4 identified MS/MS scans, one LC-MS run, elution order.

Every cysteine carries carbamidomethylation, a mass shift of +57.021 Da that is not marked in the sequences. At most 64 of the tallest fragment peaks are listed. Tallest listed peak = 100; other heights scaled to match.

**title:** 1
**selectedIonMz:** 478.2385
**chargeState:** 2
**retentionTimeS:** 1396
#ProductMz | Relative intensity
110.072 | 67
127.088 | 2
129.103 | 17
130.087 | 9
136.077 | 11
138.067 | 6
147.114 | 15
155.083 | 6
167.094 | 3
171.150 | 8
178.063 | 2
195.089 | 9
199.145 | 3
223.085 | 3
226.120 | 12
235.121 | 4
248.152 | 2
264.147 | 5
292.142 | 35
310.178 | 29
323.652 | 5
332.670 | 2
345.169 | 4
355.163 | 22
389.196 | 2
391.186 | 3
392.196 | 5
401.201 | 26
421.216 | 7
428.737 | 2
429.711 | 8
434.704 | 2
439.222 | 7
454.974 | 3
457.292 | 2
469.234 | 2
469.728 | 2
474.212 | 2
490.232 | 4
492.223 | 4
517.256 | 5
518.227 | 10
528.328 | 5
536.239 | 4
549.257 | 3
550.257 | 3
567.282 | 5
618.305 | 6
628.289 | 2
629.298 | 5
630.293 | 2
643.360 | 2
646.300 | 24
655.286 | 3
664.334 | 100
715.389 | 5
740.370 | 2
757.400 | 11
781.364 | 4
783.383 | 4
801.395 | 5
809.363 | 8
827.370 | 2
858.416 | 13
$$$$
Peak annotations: 110.072 = imm H | 127.088 = a2+ | 129.103 = y1-H2O+ | 130.087 = y1-NH3+ | 136.077 = imm Y | 147.114 = y1+ | 155.083 = b2+ | 167.094 = int. GH-CO | 195.089 = int. GH | 226.120 = int. PQ | 235.121 = int. HP | 264.147 = a3+ | 292.142 = b3+ | 310.178 = y2+ | 323.652 = b6++ | 332.670 = y5++ | 355.163 = int. PQE | 389.196 = b4+ | 392.196 = y6-H2O++ | 401.201 = y6++ | 429.711 = y7++ | 439.222 = y3+ | 469.234 = p-H2O++ | 469.728 = p-NH3++ | 492.223 = int. HPQE | 517.256 = b5+ | 518.227 = int. PQEY | 550.257 = y4-NH3+ | 567.282 = y4+ | 618.305 = a6+ | 628.289 = b6-H2O+ | 646.300 = b6+ | 664.334 = y5+ | 781.364 = a7+ | 783.383 = y6-H2O+ | 801.395 = y6+ | 809.363 = b7+ | 858.416 = y7+
Peptide matches:
* PGHPQEYK (99%)
Modifications: none; Theoretical neutral mass: 954.4559 Da; Share of listed intensity explained: 84%

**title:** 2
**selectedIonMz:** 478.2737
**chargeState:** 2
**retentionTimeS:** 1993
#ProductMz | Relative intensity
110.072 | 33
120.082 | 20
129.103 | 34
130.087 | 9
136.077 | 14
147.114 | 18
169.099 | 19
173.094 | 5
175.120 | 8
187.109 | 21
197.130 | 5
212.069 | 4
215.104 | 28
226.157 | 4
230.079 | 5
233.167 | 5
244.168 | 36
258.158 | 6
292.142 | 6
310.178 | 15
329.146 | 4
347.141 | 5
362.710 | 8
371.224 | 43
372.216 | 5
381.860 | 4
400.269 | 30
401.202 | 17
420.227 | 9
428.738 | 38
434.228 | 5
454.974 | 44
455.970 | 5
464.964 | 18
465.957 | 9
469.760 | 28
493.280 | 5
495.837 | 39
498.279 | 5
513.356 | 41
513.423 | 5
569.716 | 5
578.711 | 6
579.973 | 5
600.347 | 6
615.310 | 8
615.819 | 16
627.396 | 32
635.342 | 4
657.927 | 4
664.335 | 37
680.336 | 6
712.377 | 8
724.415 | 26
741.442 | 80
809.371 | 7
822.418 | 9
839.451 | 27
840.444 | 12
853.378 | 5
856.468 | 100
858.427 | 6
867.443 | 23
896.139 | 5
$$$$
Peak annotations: 129.103 = y1-H2O+ | 130.087 = y1-NH3+ | 147.114 = y1+ | 187.109 = a2+ | 215.104 = b2+ | 226.157 = y2-H2O+ | 230.079 = int. DN | 244.168 = y2+ | 329.146 = b3+ | 362.710 = y6-NH3++ | 371.224 = y6++ | 400.269 = y3+ | 420.227 = y7-NH3++ | 428.738 = y7++ | 469.760 = p-NH3++ | 498.279 = int. NNLR | 513.356 = y4+ | 627.396 = y5+ | 712.377 = b6+ | 724.415 = y6-NH3+ | 741.442 = y6+ | 839.451 = y7-NH3+ | 856.468 = y7+
Peptide matches:
* VDNNLRPK (99%)
Modifications: none; Theoretical neutral mass: 954.5247 Da; Share of listed intensity explained: 58%

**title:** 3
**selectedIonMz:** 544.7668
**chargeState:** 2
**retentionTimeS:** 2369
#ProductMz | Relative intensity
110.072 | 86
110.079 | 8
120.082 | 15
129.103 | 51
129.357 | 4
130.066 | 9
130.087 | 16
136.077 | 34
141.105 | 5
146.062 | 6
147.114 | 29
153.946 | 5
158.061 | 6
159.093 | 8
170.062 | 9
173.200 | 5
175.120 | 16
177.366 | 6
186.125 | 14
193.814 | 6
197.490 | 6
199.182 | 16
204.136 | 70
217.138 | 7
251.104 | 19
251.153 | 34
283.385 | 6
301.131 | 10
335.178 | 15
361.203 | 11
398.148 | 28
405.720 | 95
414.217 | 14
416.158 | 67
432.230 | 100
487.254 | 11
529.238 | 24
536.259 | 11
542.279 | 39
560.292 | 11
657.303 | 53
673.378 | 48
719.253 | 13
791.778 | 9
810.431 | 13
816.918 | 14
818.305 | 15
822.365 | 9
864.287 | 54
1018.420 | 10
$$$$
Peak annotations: 110.072 = imm H | 129.103 = y1-H2O+ | 130.087 = y1-NH3+ | 136.077 = imm Y | 147.114 = y1+ | 186.125 = y2-H2O+ | 204.136 = y2+ | 251.104 = a2+ | 251.153 = int. HL | 301.131 = int. YH | 335.178 = y3+ | 398.148 = b3-H2O+ | 405.720 = y7++ | 414.217 = y4-H2O+ | 416.158 = b3+ | 432.230 = y4+ | 487.254 = y8++ | 529.238 = b4+ | 536.259 = p-NH3++ | 542.279 = int. YHLQ | 560.292 = y5+ | 657.303 = b5+ | 673.378 = y6+ | 810.431 = y7+
Peptide matches:
* DYHLQPMGK (99%)
Modifications: none; Theoretical neutral mass: 1087.5121 Da; Share of listed intensity explained: 76%

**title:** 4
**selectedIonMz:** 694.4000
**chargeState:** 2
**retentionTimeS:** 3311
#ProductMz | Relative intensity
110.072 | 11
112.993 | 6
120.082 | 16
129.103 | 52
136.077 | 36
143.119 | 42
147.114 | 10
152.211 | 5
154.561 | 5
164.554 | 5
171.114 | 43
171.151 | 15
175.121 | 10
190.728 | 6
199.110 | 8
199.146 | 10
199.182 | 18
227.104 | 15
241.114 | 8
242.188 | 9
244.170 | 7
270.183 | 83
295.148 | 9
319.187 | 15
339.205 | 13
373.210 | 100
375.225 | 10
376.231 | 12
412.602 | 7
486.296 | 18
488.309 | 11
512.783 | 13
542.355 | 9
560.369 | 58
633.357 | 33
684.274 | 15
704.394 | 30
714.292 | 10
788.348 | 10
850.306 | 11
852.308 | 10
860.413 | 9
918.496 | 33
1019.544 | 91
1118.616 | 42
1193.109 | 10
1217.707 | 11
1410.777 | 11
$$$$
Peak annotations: 120.082 = imm F | 129.103 = y1-H2O+ | 143.119 = a2+ | 147.114 = y1+ | 171.114 = b2+ | 171.151 = int. VV-CO | 199.110 = int. PE-CO | 199.146 = int. VV | 227.104 = int. PE | 242.188 = a3+ | 270.183 = b3+ | 373.210 = y3+ | 486.296 = y4+ | 633.357 = y5+ | 704.394 = y6+ | 918.496 = y8+ | 1019.544 = y9+ | 1118.616 = y10+
Peptide matches:
* GIVVTDVAFLPEK (99%)
Modifications: none; Theoretical neutral mass: 1386.7759 Da; Share of listed intensity explained: 64%

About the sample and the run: The sample was prepared from Homo sapiens. Peptide fragmentation: HCD.